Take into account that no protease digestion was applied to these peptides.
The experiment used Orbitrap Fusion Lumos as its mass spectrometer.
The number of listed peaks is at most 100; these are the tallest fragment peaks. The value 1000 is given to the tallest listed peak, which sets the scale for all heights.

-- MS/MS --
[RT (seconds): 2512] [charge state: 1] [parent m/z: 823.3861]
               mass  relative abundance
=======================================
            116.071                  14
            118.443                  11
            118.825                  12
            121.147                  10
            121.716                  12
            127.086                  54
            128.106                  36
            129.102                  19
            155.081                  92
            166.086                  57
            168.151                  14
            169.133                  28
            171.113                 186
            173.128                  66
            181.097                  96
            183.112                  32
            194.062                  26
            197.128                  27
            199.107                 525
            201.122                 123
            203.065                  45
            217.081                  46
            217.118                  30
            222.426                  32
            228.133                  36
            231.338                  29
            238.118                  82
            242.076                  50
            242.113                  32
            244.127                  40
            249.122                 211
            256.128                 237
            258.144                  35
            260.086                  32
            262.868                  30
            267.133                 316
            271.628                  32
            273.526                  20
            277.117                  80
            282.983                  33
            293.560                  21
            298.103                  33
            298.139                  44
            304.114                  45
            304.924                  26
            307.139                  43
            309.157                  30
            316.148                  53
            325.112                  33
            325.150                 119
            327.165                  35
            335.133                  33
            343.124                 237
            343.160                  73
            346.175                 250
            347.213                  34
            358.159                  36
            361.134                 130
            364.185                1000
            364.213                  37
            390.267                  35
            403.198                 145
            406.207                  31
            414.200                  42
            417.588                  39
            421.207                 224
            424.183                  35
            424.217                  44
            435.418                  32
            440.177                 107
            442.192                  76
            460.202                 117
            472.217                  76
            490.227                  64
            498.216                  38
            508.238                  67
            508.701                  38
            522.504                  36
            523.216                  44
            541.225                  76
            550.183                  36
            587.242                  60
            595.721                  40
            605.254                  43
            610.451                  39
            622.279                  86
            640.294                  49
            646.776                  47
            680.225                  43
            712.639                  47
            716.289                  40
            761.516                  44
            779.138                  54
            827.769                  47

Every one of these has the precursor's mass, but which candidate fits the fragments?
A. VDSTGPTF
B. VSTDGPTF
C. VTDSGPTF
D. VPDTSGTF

C

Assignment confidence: 99%
Interpreted peaks:
166.086 y1
173.128 a2
201.122 b2
238.118 int GPT-H2O
242.076 int DSG-H2O
242.113 int SGP
249.122 y2-H2O
256.128 int GPT
260.086 int DSG
267.133 y2
304.114 int TDS
316.148 b3
343.160 int SGPT
346.175 y3-H2O
361.134 int TDSG
364.185 y3
403.198 y4-H2O
421.207 y4
442.192 b5-H2O
460.202 b5
490.227 y5-H2O
508.238 y5
605.254 y6-H2O
640.294 b7-H2O